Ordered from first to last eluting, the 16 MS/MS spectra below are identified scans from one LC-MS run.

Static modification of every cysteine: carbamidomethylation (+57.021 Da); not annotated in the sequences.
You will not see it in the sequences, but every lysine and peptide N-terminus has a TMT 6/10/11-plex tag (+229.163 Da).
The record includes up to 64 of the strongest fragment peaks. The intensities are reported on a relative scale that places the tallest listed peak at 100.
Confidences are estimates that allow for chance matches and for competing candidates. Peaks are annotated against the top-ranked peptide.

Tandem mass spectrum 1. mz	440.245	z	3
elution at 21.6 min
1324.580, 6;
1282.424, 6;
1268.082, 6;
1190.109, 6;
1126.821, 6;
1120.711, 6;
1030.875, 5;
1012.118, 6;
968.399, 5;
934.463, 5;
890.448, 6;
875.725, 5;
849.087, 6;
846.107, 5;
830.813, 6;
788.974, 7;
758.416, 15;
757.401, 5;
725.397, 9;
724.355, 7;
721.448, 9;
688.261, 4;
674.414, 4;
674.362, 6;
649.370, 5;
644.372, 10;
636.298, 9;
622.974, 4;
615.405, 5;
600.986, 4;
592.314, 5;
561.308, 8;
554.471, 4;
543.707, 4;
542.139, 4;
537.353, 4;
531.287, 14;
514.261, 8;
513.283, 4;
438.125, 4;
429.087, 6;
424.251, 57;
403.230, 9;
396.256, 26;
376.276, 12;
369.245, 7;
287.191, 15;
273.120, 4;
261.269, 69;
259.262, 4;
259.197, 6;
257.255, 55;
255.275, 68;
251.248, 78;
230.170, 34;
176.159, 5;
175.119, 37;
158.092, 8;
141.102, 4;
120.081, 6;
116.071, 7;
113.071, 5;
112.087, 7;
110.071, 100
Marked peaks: y1+ = 175.119 | y3+ = 403.230 | y4+ = 531.287 | y5+ = 644.372 | y6+ = 758.416 | b1+ = 287.191 | b2+ = 424.251 | b3+ = 561.308 | y1-NH3+ = 158.092 | y2-NH3+ = 273.120 | y4-H2O+ = 513.283 | y4-NH3+ = 514.261 | a1+ = 259.197 | a2+ = 396.256 | H immonium = 110.071 | R-NH3 immonium = 112.087 | whole tag = 230.170
Putative peptide: GHHNIQLDR (confidence 99%)
Formula: C53[13C]4H92N19[15N]O16
Monoisotopic mass: 1317.7105 Da
Explained intensity: 41%
Bond coverage: 7 of 8
Residues whose order the peaks leave open: L7-D8

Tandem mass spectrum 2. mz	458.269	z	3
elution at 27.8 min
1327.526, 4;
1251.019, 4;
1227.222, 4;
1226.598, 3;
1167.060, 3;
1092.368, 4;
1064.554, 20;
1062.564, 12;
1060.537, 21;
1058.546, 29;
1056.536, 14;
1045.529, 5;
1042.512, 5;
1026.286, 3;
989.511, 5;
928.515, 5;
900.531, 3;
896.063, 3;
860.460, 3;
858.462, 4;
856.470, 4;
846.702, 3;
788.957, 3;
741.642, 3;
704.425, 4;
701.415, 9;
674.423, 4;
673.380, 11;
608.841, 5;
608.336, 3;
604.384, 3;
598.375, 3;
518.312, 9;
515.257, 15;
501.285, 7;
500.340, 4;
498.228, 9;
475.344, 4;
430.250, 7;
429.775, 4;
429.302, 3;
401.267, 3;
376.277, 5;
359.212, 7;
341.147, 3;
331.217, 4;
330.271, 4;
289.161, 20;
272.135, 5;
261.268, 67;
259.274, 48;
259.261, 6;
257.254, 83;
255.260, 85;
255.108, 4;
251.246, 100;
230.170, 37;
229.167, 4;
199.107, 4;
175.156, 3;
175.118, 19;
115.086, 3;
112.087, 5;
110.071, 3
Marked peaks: y1+ = 175.118 | y2+ = 289.161 | y4+ = 515.257 | b1+ = 359.212 | b2+ = 430.250 | b3+ = 501.285 | b4++ = 429.775 | y2-NH3+ = 272.135 | y4-NH3+ = 498.228 | a1+ = 331.217 | R-NH3 immonium = 112.087 | whole tag = 230.170
Putative peptide: EAAKPENR (confidence 90%)
Formula: C53[13C]8H103N15[15N]2O18
Monoisotopic mass: 1371.7876 Da
Explained intensity: 17%
Bond coverage: 6 of 7
Residues whose order the peaks leave open: P5-E6

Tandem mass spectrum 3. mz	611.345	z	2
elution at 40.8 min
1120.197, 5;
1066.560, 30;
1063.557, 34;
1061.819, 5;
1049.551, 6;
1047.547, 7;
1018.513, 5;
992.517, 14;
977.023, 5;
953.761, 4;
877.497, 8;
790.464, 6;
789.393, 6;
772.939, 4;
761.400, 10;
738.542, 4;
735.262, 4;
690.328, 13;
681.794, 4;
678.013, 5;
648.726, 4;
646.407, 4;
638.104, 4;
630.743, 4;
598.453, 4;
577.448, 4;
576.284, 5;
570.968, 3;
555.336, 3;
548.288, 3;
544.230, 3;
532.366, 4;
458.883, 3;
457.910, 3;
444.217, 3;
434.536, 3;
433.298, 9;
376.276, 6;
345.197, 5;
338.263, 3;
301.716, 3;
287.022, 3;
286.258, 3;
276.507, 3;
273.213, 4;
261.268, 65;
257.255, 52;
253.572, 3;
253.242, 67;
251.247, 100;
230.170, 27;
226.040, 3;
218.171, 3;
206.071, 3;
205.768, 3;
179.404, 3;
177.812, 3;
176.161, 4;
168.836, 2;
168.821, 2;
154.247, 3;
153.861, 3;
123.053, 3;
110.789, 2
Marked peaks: y1+ = 376.276 | y2+ = 433.298 | y3+ = 532.366 | y4+ = 646.407 | y6+ = 790.464 | y7+ = 877.497 | b1+ = 345.197 | b4+ = 576.284 | b5+ = 690.328 | b6+ = 789.393 | a4+ = 548.288 | a6+ = 761.400 | whole tag = 230.170
Putative peptide: DSGSNVGK (confidence 90%)
Formula: C45[13C]8H90N12[15N]2O18
Monoisotopic mass: 1220.6767 Da
Explained intensity: 17%
Bond coverage: 6 of 7
Residues whose order the peaks leave open: G3-S4

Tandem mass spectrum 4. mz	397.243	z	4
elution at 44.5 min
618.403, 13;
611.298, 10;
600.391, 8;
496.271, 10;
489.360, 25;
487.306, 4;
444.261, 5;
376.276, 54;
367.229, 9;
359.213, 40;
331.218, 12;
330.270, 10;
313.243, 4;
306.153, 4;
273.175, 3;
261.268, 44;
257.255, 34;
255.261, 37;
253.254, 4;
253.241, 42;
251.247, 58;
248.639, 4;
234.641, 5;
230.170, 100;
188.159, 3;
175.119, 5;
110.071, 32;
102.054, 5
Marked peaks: y1+ = 376.276 | y2+ = 489.360 | y3+ = 618.403 | b1+ = 359.213 | b2+ = 496.271 | b2++ = 248.639 | b3+ = 611.298 | b3++ = 306.153 | y3-H2O+ = 600.391 | a1+ = 331.218 | E immonium = 102.054 | H immonium = 110.071 | whole tag = 230.170
Putative peptide: EHDKELK (confidence 99%)
Formula: C62[13C]12H123N14[15N]3O20
Monoisotopic mass: 1584.9444 Da
Explained intensity: 54%
Bond coverage: 6 of 6
Residues whose order the peaks leave open: none

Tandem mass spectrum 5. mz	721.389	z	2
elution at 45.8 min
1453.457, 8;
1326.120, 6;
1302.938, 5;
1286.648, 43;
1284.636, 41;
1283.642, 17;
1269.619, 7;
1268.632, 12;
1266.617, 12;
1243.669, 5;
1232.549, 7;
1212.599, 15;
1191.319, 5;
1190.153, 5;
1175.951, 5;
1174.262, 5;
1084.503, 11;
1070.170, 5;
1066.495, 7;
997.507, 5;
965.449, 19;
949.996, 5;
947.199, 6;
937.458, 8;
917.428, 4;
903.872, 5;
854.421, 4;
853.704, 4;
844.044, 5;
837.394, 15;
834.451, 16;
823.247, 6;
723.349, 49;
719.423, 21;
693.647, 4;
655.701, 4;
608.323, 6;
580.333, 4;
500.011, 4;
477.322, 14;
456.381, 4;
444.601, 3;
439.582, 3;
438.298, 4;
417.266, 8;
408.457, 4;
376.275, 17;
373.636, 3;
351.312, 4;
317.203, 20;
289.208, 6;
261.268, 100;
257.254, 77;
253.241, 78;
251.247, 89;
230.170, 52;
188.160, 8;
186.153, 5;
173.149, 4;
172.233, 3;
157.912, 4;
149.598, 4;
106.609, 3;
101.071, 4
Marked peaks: y1+ = 376.275 | y2+ = 477.322 | y4+ = 719.423 | y5+ = 834.451 | y6+ = 997.507 | b1+ = 317.203 | b3+ = 608.323 | b4+ = 723.349 | b5+ = 837.394 | b6+ = 965.449 | b7+ = 1066.495 | a1+ = 289.208 | a2+ = 417.266 | a3+ = 580.333 | a6+ = 937.458 | Q immonium = 101.071 | whole tag = 230.170
Putative peptide: SQYDNQTK (confidence 99%)
Formula: C56[13C]8H102N14[15N]2O21
Monoisotopic mass: 1440.7615 Da
Explained intensity: 29%
Bond coverage: 7 of 7
Residues whose order the peaks leave open: none

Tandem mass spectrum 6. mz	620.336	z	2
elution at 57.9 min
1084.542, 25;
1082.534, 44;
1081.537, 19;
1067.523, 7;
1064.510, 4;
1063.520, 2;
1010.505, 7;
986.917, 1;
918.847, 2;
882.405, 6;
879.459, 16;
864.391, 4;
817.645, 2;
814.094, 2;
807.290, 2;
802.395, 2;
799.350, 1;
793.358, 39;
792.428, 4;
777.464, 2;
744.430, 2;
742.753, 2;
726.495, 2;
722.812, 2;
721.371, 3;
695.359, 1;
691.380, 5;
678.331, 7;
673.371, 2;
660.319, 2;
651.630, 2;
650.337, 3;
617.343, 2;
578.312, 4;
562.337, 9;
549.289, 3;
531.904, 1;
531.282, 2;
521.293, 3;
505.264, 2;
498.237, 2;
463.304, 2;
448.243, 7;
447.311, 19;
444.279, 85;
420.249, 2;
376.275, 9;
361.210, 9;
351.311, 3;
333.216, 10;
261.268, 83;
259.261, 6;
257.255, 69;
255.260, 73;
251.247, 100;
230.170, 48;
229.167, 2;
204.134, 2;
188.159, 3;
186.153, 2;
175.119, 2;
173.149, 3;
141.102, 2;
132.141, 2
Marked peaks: y1+ = 376.275 | y2+ = 447.311 | y3+ = 562.337 | y4+ = 691.380 | y5+ = 792.428 | y6+ = 879.459 | b1+ = 361.210 | b2+ = 448.243 | b3+ = 549.289 | b4+ = 678.331 | b5+ = 793.358 | b6+ = 864.391 | y4-H2O+ = 673.371 | b3-H2O+ = 531.282 | b4-H2O+ = 660.319 | a1+ = 333.216 | a2+ = 420.249 | a3+ = 521.293 | a4+ = 650.337 | whole tag = 230.170
Putative peptide: MSTEDAK (confidence 99%)
Formula: C46[13C]8H92N10[15N]2O18S
Monoisotopic mass: 1238.6582 Da
Explained intensity: 26%
Bond coverage: 6 of 6
Residues whose order the peaks leave open: none

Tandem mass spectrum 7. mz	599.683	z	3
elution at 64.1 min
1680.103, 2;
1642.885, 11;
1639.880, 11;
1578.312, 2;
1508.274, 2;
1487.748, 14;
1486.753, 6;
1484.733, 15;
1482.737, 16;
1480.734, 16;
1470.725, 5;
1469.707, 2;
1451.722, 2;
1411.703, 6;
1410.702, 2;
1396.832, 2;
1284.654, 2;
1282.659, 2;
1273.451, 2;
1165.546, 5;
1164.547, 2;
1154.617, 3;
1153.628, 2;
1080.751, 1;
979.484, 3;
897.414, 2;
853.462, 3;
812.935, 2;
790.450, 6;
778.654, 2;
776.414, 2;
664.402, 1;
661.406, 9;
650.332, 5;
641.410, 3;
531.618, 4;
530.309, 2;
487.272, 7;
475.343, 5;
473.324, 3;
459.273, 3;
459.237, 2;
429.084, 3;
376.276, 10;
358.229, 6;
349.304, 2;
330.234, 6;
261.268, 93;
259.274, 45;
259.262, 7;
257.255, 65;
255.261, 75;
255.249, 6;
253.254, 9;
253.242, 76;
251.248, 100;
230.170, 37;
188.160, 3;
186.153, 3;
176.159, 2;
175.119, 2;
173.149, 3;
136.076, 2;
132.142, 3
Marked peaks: y1+ = 376.276 | y2+ = 475.343 | y4+ = 661.406 | y5+ = 790.450 | b1+ = 358.229 | b2+ = 487.272 | b3+ = 650.332 | a1+ = 330.234 | a2+ = 459.273 | Y immonium = 136.076 | whole tag = 230.170
Putative peptide: QEYKEGEVK (confidence 90%)
Formula: C72[13C]12H136N15[15N]3O24
Monoisotopic mass: 1796.0288 Da
Explained intensity: 13%
Bond coverage: 7 of 8
Residues whose order the peaks leave open: G6-E7

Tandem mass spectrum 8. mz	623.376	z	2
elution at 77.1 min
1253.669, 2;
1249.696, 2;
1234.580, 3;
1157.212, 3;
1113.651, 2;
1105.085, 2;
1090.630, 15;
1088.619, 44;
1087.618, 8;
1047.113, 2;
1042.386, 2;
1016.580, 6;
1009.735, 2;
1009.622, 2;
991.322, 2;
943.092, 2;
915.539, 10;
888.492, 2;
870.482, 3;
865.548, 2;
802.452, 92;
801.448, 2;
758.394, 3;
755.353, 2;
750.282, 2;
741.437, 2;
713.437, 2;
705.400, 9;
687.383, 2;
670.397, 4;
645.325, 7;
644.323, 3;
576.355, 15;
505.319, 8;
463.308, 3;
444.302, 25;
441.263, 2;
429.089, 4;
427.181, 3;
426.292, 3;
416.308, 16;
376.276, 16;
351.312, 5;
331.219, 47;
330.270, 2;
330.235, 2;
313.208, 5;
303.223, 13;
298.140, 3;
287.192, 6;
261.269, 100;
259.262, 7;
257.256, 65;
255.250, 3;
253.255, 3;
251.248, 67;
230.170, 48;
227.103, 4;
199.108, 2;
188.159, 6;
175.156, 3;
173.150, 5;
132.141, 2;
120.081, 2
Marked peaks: y1+ = 376.276 | y2+ = 505.319 | y3+ = 576.355 | y4+ = 705.400 | y5+ = 802.452 | y6+ = 915.539 | b1+ = 331.219 | b2+ = 444.302 | b4+ = 670.397 | b5+ = 741.437 | b6+ = 870.482 | y4-H2O+ = 687.383 | b2-H2O+ = 426.292 | a1+ = 303.223 | a2+ = 416.308 | a5+ = 713.437 | int(PEA) = 298.140 | int(PEAE) = 427.181 | whole tag = 230.170
Putative peptide: TIPEAEK (confidence 99%)
Formula: C50[13C]8H98N10[15N]2O17
Monoisotopic mass: 1244.7382 Da
Explained intensity: 43%
Bond coverage: 6 of 6
Residues whose order the peaks leave open: none

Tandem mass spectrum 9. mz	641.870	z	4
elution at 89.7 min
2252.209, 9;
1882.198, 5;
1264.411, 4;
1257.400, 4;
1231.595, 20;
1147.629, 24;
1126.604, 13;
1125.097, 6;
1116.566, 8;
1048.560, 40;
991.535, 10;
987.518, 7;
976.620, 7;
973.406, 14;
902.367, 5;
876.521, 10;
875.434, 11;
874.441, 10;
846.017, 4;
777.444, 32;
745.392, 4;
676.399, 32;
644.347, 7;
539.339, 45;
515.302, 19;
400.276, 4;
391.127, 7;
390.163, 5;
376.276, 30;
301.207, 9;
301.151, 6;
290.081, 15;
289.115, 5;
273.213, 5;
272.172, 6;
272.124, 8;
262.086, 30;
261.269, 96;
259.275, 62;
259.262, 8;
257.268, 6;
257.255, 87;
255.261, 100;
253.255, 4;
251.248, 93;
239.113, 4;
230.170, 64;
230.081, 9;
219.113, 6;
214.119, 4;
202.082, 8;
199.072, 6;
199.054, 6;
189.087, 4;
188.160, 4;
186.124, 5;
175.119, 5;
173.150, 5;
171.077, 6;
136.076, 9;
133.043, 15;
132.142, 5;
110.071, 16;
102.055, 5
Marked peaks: y1+ = 376.276 | y5+ = 976.620 | y9++ = 846.017 | b1+ = 301.207 | b2+ = 400.276 | b3+ = 515.302 | b4+ = 644.347 | b5+ = 745.392 | b6+ = 874.441 | b7+ = 987.518 | b8+ = 1116.566 | b9+ = 1231.595 | a1+ = 273.213 | E immonium = 102.055 | whole tag = 230.170
Putative peptide: AVDETEIEDKGGEKK (confidence 90%)
Formula: C100[13C]16H194N22[15N]4O37
Monoisotopic mass: 2563.4516 Da
Explained intensity: 18%
Bond coverage: 11 of 14
Residues whose order the peaks leave open: G11-K14

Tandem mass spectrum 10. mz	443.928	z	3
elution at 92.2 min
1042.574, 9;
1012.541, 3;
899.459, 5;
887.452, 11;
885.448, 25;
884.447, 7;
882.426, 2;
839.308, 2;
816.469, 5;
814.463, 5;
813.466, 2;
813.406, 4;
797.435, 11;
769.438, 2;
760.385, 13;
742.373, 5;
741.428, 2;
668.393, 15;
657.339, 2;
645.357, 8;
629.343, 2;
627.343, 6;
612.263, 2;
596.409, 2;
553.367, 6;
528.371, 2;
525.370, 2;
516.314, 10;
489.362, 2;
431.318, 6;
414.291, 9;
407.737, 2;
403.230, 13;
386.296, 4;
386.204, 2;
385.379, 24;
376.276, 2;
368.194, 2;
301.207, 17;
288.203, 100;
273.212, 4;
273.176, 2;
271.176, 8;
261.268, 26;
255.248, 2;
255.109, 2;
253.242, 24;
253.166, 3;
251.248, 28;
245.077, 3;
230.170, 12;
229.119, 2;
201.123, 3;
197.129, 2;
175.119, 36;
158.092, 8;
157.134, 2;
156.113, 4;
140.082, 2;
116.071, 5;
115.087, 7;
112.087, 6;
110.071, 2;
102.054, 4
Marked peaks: y1+ = 175.119 | y2+ = 288.203 | y3+ = 403.230 | y4+ = 516.314 | y5+ = 645.357 | y6+ = 760.385 | b1+ = 301.207 | b2+ = 414.291 | b5+ = 814.463 | b5++ = 407.737 | b7+ = 1042.574 | y1-NH3+ = 158.092 | y2-NH3+ = 271.176 | y3-NH3+ = 386.204 | y5-H2O+ = 627.343 | y6-H2O+ = 742.373 | y7-NH3+ = 899.459 | y8-NH3+ = 1012.541 | b3-NH3+ = 553.367 | b4-NH3+ = 668.393 | b5-NH3+ = 797.435 | a1+ = 273.212 | a2+ = 386.296 | int(LD-CO) = 201.123 | int(LD) = 229.119 | int(DE) = 245.077 | E immonium = 102.054 | R-NH3 immonium = 112.087 | whole tag = 230.170
Putative peptide: ALRDELDLR (confidence 99%)
Formula: C54[13C]4H101N16[15N]O18
Monoisotopic mass: 1328.7615 Da
Explained intensity: 60%
Bond coverage: 8 of 8
Residues whose order the peaks leave open: none

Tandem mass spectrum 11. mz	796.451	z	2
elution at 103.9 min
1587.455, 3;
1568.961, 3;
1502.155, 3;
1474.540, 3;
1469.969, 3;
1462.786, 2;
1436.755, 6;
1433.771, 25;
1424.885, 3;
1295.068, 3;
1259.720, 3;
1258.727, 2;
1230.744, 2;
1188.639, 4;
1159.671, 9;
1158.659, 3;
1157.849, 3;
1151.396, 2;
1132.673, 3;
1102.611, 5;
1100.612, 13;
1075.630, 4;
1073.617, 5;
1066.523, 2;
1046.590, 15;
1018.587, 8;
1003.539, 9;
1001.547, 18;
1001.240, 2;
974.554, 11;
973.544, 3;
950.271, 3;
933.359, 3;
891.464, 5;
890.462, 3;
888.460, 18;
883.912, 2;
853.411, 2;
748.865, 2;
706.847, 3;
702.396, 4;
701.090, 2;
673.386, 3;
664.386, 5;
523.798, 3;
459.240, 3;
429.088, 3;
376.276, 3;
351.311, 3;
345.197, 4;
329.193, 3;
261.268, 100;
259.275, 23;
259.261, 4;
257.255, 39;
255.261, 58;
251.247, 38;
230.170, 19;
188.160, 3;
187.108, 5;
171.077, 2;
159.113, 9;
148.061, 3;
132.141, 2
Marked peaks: y1+ = 148.061 | b1+ = 345.197 | b2+ = 459.240 | b5+ = 1046.590 | b5++ = 523.798 | b6+ = 1159.671 | b8++ = 673.386 | b8-H2O++ = 664.386 | a5+ = 1018.587 | whole tag = 230.170
Putative peptide: DNKTELVSVE (confidence 90%)
Formula: C63[13C]8H120N14[15N]2O24
Monoisotopic mass: 1590.8870 Da
Explained intensity: 13%
Bond coverage: 6 of 9
Residues whose order the peaks leave open: K3-E5, V7-S8

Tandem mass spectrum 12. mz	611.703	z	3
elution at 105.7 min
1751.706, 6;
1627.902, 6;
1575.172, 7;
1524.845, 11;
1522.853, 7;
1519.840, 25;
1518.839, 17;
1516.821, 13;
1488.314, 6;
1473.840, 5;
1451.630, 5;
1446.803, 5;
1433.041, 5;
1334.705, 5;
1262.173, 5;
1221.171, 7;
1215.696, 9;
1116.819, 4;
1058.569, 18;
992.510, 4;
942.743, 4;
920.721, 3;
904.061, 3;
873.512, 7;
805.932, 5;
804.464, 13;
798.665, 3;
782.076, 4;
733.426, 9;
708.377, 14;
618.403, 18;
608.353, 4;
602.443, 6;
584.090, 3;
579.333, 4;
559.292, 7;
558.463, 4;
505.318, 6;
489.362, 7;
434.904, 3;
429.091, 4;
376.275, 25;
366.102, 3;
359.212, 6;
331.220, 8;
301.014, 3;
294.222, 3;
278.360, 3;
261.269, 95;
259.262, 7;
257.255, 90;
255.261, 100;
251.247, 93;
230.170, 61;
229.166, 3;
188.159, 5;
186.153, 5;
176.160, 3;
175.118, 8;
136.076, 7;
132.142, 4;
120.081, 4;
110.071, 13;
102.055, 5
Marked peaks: y1+ = 376.275 | y2+ = 505.318 | y3+ = 618.403 | y4+ = 733.426 | y5+ = 804.464 | b1+ = 359.212 | b3+ = 559.292 | b7+ = 1215.696 | b7++ = 608.353 | a1+ = 331.220 | E immonium = 102.055 | whole tag = 230.170
Putative peptide: EAELKADIEK (confidence 90%)
Formula: C73[13C]12H144N15[15N]3O25
Monoisotopic mass: 1832.0864 Da
Explained intensity: 20%
Bond coverage: 7 of 9
Residues whose order the peaks leave open: A2-E3, L4-K5

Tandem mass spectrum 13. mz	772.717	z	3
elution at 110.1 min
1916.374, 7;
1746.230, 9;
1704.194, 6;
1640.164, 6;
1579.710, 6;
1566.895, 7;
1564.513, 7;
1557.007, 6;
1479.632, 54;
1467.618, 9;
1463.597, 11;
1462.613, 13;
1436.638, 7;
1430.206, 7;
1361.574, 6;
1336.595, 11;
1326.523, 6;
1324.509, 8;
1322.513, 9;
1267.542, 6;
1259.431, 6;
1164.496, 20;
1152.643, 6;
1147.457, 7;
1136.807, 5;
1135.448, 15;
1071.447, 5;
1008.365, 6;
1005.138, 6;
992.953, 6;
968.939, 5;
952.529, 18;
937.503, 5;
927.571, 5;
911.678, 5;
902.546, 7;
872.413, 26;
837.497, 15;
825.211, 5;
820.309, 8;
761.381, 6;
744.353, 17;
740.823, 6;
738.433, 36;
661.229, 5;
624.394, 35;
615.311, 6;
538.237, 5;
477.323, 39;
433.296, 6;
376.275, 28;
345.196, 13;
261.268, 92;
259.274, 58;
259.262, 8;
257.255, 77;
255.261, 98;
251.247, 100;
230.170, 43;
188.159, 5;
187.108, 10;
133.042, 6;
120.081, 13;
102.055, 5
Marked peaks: y1+ = 376.275 | y2+ = 477.323 | y3+ = 624.394 | y4+ = 738.433 | y5+ = 837.497 | y6+ = 952.529 | y8+ = 1152.643 | b1+ = 345.196 | b4+ = 761.381 | b7+ = 1164.496 | b10+ = 1479.632 | b3-NH3+ = 615.311 | b4-NH3+ = 744.353 | b5-NH3+ = 872.413 | b10-NH3+ = 1462.613 | E immonium = 102.055 | F immonium = 120.081 | C(cam) immonium = 133.042 | whole tag = 230.170
Putative peptide: DMREQCDTVDVNFTK (confidence 99%)
Formula: C91[13C]8H160N24[15N]2O33S2
Monoisotopic mass: 2315.1292 Da
Explained intensity: 36%
Bond coverage: 9 of 14
Residues whose order the peaks leave open: M2-E4, Q5-D7, T8-V9

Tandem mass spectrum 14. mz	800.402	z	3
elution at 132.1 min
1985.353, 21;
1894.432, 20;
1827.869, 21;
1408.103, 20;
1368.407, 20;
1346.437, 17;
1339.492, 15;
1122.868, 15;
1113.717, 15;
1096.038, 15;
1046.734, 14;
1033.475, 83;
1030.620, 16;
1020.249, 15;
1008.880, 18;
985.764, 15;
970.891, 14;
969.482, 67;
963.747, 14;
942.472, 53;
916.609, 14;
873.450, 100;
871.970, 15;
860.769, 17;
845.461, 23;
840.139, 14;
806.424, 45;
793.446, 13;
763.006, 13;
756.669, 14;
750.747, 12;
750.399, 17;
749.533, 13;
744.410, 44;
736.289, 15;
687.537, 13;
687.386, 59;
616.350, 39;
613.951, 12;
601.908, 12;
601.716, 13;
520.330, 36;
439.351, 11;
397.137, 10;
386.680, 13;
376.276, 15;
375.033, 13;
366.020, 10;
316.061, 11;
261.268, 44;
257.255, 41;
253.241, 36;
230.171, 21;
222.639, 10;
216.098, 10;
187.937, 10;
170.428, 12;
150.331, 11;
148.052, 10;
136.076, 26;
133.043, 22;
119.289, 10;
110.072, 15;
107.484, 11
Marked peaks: y1+ = 376.276 | y3+ = 520.330 | y6+ = 806.424 | y7+ = 969.482 | b4+ = 616.350 | b5+ = 687.386 | b6+ = 744.410 | b7+ = 873.450 | b8+ = 1033.475 | a7+ = 845.461 | C(cam) immonium = 133.043 | Y immonium = 136.076 | whole tag = 230.171
Putative peptide: DLSAAGECVGAGIYGNDGSK (confidence 90%)
Formula: C95[13C]8H165N25[15N]2O36S
Monoisotopic mass: 2398.1840 Da
Explained intensity: 41%
Bond coverage: 9 of 19
Residues whose order the peaks leave open: D1-A4, V9-I13, G15-D17, G18-S19

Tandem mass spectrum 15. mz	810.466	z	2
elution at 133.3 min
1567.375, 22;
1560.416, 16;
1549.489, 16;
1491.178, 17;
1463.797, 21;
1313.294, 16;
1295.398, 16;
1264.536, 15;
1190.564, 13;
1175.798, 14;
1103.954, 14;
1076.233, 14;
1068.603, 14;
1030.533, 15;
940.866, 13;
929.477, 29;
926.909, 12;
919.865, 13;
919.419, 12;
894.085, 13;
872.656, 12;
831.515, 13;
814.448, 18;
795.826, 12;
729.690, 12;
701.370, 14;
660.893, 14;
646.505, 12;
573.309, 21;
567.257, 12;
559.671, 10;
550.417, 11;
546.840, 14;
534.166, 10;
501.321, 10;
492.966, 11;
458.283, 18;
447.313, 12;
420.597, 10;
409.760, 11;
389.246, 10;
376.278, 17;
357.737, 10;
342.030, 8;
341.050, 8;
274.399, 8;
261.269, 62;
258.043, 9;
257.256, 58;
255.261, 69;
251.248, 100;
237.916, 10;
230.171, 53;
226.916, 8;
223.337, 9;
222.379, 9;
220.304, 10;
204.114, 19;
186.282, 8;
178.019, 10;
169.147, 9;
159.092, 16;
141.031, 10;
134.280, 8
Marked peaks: y1+ = 376.278 | b2+ = 458.283 | b3+ = 573.309 | b4+ = 701.370 | b5+ = 814.448 | b6+ = 929.477 | b7+ = 1030.533 | whole tag = 230.171
Putative peptide: LDDQIDTLTK (confidence 90%)
Formula: C65[13C]8H124N14[15N]2O24
Monoisotopic mass: 1618.9183 Da
Explained intensity: 17%
Bond coverage: 7 of 9
Residues whose order the peaks leave open: L1-D2, L8-T9

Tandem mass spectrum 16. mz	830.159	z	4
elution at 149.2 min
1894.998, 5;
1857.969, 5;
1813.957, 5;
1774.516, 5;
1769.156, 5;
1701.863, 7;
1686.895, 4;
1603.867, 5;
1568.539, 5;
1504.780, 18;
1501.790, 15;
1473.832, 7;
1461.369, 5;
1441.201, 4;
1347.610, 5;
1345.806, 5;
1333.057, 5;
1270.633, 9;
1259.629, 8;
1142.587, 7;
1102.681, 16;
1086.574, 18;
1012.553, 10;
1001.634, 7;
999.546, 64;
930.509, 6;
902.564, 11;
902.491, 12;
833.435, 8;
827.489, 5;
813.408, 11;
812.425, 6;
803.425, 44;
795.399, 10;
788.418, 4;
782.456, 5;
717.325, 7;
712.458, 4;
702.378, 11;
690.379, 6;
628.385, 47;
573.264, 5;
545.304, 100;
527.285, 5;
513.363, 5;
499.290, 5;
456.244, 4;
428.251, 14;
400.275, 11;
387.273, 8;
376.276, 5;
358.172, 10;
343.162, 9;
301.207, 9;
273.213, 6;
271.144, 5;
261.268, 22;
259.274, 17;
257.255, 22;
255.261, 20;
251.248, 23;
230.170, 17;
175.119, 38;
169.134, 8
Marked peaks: y1+ = 175.119 | y3+ = 387.273 | y6+ = 702.378 | y7+ = 803.425 | y8+ = 902.491 | y9+ = 999.546 | y10+ = 1086.574 | b7++ = 690.379 | whole tag = 230.170
Putative peptide: RKGDDWYMYDDDNVSPVTAEDVLR (confidence 90%)
Formula: C139[13C]8H223N35[15N]2O48S
Monoisotopic mass: 3316.6076 Da
Explained intensity: 27%
Bond coverage: 8 of 23
Residues whose order the peaks leave open: R1-Y7, M8-V14, A19-D21, V22-L23
Probable second peptide in the scan: AVLDPGTEEEITVAEAVKR [z=3] - b2+ = 400.275 | b3+ = 513.363 | b4+ = 628.385 | b6+ = 782.456 | y6+ = 902.564 | y7+ = 1001.634 | b8+ = 1012.553 | y8+ = 1102.681 | b10+ = 1270.633

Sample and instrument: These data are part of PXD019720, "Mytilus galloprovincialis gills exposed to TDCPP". Sample from Mytilus galloprovincialis. Conditions of this sample: run type: fraction series; material: gills; mixed conditions: control, solvent control (acetone) and TDCPP 10 µg/L at 7 and 28 days; extract: high pH reversed-phase peptide fraction; fraction: fraction 3. Enzymatic digestion was performed using trypsin. The instrument in this experiment was LTQ Orbitrap Elite.